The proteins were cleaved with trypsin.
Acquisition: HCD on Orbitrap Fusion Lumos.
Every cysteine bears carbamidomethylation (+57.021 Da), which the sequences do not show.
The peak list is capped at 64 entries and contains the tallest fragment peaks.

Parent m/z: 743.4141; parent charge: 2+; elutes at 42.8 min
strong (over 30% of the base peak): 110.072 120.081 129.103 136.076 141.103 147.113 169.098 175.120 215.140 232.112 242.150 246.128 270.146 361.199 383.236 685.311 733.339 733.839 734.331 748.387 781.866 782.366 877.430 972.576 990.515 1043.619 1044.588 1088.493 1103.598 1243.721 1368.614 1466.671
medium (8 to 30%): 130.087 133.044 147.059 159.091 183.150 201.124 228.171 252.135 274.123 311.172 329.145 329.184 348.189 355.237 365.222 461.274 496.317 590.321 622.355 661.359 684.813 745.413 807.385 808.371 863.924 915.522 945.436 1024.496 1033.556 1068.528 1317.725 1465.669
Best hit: PATLLLESAEINSK, probability 99%
Modifications: none
Precursor mass error: +3.4 ppm
Intensity explained: 32%
Precursor neutral mass: 1484.814 Da
Identified fragments: 147.11 -> y1, 348.19 -> y3, 461.27 -> y4, 590.32 -> y5, 661.36 -> y6, 748.39 -> y7, 877.43 -> y8, 990.52 -> y9, 1103.60 -> y10, 1317.73 -> y12, 169.10 -> b2, 270.15 -> b3, 496.32 -> b5, 129.10 -> y1-H2O, 130.09 -> y1-NH3, 252.14 -> b3-H2O, 365.22 -> b4-H2O, 141.10 -> a2, 242.15 -> a3